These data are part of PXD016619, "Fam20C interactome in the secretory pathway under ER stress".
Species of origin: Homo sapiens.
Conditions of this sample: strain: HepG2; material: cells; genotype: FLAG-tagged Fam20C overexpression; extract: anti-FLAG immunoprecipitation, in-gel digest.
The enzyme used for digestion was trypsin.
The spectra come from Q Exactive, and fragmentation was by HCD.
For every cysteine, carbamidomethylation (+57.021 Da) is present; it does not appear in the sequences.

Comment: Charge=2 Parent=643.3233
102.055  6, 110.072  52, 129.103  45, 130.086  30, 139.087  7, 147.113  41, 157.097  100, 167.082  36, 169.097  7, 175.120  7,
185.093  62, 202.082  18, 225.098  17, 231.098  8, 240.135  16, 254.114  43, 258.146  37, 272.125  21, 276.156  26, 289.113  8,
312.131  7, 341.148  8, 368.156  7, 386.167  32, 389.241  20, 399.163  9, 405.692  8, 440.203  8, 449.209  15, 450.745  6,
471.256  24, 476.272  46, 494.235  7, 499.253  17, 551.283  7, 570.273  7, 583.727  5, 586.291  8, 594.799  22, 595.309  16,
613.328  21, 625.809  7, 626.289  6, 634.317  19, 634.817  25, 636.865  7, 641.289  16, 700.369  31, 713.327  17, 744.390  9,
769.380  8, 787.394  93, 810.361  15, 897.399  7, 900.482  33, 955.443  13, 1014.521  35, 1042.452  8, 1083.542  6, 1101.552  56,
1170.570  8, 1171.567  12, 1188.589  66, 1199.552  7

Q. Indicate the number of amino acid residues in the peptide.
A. 12 residues.

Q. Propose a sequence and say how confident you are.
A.
1) PSSNLSSHSLEK 99%

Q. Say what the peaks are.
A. immonium E at 102.055 | immonium H at 110.072 | y1-H2O at 129.103 | y1-NH3 at 130.086 | y1 at 147.113 | a2 at 157.097 | b2-H2O at 167.082 | b2 at 185.093 | SN internal at 202.082 | SH internal at 225.098 | b3-H2O at 254.114 | y2-H2O at 258.146 | b3 at 272.125 | y2 at 276.156 | SSN internal at 289.113 | SSH internal at 312.131 | b4-H2O at 368.156 | b4 at 386.167 | y3 at 389.241 | SSHS internal at 399.163 | b8 2+ at 405.692 | b9-H2O 2+ at 440.203 | b9 2+ at 449.209 | y8 2+ at 450.745 | a5 at 471.256 | y4 at 476.272 | b5 at 499.253 | y10 2+ at 551.283 | b11 2+ at 570.273 | b6 at 586.291 | y11 2+ at 594.799 | y5 at 613.328 | prec-H2O 2+ at 634.317 | prec-NH3 2+ at 634.817 | y6 at 700.369 | y7-H2O at 769.380 | y7 at 787.394 | b9 at 897.399 | y8 at 900.482 | y9 at 1014.521 | y10-H2O at 1083.542 | y10 at 1101.552 | y11-H2O at 1170.570 | y11-NH3 at 1171.567 | y11 at 1188.589

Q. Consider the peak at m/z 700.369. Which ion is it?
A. m/z 700.369 is identified as y6, representing the last 6 residues (SHSLEK), charge 1+.

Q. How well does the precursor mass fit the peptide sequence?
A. Calculated m/z 643.3228 implies an error of +0.8 ppm.

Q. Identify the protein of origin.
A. Extracellular serine/threonine protein kinase FAM20C (FAM20C, Q8IXL6), residues 98 to 109.